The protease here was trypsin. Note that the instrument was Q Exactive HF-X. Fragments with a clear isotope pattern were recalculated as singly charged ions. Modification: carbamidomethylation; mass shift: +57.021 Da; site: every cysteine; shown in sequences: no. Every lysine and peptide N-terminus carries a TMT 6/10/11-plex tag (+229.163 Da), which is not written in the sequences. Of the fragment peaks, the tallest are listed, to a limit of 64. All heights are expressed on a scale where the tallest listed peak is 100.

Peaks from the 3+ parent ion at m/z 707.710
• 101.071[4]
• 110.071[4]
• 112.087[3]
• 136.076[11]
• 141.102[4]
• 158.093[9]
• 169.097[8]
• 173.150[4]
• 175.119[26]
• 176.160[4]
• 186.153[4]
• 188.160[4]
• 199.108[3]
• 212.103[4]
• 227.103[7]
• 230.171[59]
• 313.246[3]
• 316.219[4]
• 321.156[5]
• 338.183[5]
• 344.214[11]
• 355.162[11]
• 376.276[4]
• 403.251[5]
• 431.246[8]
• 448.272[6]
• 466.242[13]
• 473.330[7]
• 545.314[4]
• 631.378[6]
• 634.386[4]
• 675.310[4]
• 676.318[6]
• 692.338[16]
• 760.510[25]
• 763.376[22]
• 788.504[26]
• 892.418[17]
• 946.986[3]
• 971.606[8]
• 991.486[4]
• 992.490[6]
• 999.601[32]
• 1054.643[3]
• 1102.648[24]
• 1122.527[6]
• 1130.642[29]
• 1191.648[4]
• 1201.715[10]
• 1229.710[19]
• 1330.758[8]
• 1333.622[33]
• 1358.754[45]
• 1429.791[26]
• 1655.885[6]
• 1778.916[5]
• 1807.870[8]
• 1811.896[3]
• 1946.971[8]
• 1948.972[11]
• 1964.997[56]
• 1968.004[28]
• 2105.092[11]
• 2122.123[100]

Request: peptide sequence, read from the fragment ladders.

Charge 3+ and m/z 707.710 put the neutral mass of the precursor at 2120.108 Da.

The y series is read from the C-terminus and starts from water plus a proton (19.018):
y1 175.119: +156.101 = R
y2 338.183: +163.064 = Y
y3 466.242: +128.059 = Q
y5 692.338: +226.096 = possibly E + P
y6 763.376: +71.038 = A
y7 892.418: +129.042 = E
y8 991.486: +99.068 = V
y9 1122.527: +131.041 = M
y11 1333.622: +211.095 = possibly N + P
Intact peptide (MH+) less the final y ion: 787.49 = an unresolved gap

b series (read from the N-terminus; start 1.007, a proton):
b1 344.214: +343.207 = N with the terminal +229.16
b2 431.246: +87.032 = S
b3 788.504: +357.258 = K(+229.16)
b5 999.601: +211.097 = possibly N + P
b6 1130.642: +131.041 = M
b7 1229.710: +99.068 = V
b8 1358.754: +129.044 = E
b9 1429.791: +71.037 = A
b11 1655.885: +226.094 = possibly E + P
Last b ion to MH+ minus water: 447.22 = an unresolved gap

Together the steps give NSK[211.097 Da]MVEA[226.094 Da]QYR, with each open stretch written as its mass.

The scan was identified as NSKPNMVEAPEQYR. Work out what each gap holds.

Gap 211.097 -> PN (211.096)
Gap 226.094 -> PE (226.095)
Its calculated mass is 2120.109 Da, and the precursor gives 2120.108.

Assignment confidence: 99%
Ion assignments: Imm-Q = 101.071, Imm-R-NH3 = 112.087, Imm-Y = 136.076, int(AP-CO) = 141.102, y(1)-NH3 = 158.093, int(AP) = 169.097, y(1) = 175.119, int(PE-CO) = 199.108, int(PN) = 212.103, int(PE) = 227.103, whole tag = 230.171, a(1) = 316.219, y(2)-NH3 = 321.156, y(2) = 338.183, b(1) = 344.214, int(PEQ) = 355.162, a(2) = 403.251, b(2) = 431.246, y(3) = 466.242, y(5)-NH3 = 675.310, y(5) = 692.338, a(3) = 760.510, y(6) = 763.376, b(3) = 788.504, y(7) = 892.418, a(5) = 971.606, y(8) = 991.486, b(5) = 999.601, a(6) = 1102.648, y(9) = 1122.527, b(6) = 1130.642, a(7) = 1201.715, b(7) = 1229.710, a(8) = 1330.758, y(11) = 1333.622, b(8) = 1358.754, b(9) = 1429.791, b(11) = 1655.885